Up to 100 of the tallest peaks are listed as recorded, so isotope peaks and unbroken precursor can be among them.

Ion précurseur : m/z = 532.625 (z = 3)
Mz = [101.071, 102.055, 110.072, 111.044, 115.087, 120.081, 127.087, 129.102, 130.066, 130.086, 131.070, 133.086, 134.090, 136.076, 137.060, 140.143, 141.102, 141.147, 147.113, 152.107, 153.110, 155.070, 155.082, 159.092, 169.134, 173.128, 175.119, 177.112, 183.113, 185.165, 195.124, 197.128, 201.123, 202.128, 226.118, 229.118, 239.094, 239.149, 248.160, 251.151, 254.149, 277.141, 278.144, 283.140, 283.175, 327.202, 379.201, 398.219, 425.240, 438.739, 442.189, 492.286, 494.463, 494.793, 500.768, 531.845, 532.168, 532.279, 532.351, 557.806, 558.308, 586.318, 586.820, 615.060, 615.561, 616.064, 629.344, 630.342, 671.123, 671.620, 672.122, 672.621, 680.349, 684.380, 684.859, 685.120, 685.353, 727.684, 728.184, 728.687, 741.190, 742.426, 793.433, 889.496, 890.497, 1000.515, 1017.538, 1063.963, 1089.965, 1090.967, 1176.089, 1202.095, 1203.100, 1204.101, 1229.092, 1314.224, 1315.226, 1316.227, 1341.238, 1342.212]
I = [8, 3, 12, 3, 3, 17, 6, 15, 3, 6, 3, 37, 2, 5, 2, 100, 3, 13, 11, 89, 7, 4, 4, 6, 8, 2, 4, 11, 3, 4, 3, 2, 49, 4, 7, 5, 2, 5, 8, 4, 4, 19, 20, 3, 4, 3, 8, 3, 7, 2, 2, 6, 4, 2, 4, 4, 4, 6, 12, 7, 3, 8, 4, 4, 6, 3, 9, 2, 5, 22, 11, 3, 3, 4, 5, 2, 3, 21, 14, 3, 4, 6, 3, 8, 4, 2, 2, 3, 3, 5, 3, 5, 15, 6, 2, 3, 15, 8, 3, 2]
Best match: DLK(cr)GPQFLHIMTK, 0.99
Modified residues: crotonylation on K3
Elemental formula: C74H118N18O19S
Matched intensity: 26%
Bond coverage: 10 of 12
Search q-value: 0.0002
Organism: Escherichia coli
Assignments:
  101.071 Imm-Q
  110.072 Imm-H
  120.081 Imm-F
  129.102 y1-H2O
  130.086 y1-NH3
  147.113 y1
  201.123 a2
  202.128 a2 13C
  229.118 b2
  248.160 y2
  283.140 int(GPQ)
  379.201 y3
  398.219 int(FLH)
  425.240 b3
  492.286 y4
  500.768 y8-NH3^2
  557.806 y9^2
  558.308 y9^2 13C
  586.318 y10^2
  586.820 y10^2 13C
  629.344 y5
  630.342 y5 13C
  684.380 y11^2
  742.426 y6
  889.496 y7
  890.497 y7 13C

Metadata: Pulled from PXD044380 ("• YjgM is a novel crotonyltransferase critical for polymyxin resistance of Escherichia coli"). Species sampled: Escherichia coli. enzyme=trypsin. For these measurements the instrument was Q Exactive and fragmentation was done by HCD.